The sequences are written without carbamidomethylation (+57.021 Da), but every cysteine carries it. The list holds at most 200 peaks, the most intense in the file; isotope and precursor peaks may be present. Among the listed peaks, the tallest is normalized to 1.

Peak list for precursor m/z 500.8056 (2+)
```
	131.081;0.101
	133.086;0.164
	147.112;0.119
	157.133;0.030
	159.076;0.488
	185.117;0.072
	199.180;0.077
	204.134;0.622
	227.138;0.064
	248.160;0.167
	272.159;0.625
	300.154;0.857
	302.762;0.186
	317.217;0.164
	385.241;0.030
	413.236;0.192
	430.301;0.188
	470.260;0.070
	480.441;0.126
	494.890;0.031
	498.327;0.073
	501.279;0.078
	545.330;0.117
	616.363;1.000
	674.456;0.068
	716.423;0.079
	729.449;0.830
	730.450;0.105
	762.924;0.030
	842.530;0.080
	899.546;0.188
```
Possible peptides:
  TGLLADLLGK	0.99
Modifications: none; Chemical formula: C45H81N11O14; Monoisotopic mass: 999.5964 Da; Error: +0.2 ppm; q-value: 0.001; Precursor neutral mass: 999.597 Da; Residues the ladder does not order: none
Annotated peaks: a2 at 131.081, y1 at 147.112, b2 at 159.076, y2 at 204.134, b3 at 272.159, int(LAD) at 300.154, y3 at 317.217, b4 at 385.241, int(LLAD) at 413.236, y4 at 430.301, y5 at 545.330, y6 at 616.363, y7 at 729.449, y7+i at 730.450, y8 at 842.530, y9 at 899.546

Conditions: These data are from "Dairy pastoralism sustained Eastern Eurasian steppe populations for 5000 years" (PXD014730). The sample: organism: Homo sapiens (ancient); material: dental calculus; extract: demineralized, SP3 protein extraction. Cleaved with trypsin. Note that the instrument was Q Exactive.